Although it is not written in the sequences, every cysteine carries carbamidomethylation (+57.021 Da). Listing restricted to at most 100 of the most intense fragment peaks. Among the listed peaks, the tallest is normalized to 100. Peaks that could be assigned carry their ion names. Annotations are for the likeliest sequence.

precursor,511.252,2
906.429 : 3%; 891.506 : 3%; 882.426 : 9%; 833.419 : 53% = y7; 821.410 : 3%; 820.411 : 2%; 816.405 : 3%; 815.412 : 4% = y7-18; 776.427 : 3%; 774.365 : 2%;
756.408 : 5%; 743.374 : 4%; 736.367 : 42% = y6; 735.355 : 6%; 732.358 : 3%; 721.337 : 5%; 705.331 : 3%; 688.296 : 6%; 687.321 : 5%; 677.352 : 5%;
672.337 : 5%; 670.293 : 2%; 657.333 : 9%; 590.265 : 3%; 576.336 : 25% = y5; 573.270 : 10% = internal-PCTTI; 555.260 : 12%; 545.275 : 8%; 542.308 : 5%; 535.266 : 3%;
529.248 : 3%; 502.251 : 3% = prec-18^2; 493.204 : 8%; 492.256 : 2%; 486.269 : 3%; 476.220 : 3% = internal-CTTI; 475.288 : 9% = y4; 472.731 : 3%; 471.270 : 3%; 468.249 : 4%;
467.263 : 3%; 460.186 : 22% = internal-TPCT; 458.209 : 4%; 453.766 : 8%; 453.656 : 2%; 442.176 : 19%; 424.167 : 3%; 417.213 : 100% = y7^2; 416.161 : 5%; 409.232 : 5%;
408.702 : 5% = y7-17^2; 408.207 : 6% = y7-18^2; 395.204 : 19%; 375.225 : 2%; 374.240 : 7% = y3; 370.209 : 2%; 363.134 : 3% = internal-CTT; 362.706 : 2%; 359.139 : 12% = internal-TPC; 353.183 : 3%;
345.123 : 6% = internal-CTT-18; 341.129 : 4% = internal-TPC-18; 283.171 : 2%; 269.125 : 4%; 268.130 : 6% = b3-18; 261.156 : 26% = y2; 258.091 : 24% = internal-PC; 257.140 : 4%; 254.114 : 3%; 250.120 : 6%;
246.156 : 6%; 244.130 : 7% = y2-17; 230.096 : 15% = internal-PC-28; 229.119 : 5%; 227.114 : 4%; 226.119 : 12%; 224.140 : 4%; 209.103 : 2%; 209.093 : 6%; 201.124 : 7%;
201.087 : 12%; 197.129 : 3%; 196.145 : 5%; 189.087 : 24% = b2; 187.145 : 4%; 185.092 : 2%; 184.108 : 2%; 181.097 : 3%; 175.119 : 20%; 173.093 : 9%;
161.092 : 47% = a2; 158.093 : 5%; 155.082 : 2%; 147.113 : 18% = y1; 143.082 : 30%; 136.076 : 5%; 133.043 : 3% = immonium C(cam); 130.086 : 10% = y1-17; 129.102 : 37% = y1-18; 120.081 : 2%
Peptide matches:
#1 STPCTTINK - secure
Modified residues: only the fixed ones | Chemical formula: C41H72N12O16S | Calculated monoisotopic mass: 1020.4910 Da | Bond coverage: 7 of 8 | Organism: Homo sapiens | Neutral mass: 1020.489 Da

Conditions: Origin (species): Homo sapiens. Sample conditions: clinical group: histologically normal; time: adult; material: monocytes; extract: basic reversed-phase peptide fractionation; method: basic reversed-phase fractionation, LTQ Orbitrap Elite; fraction: 12. Fragmentation method: HCD.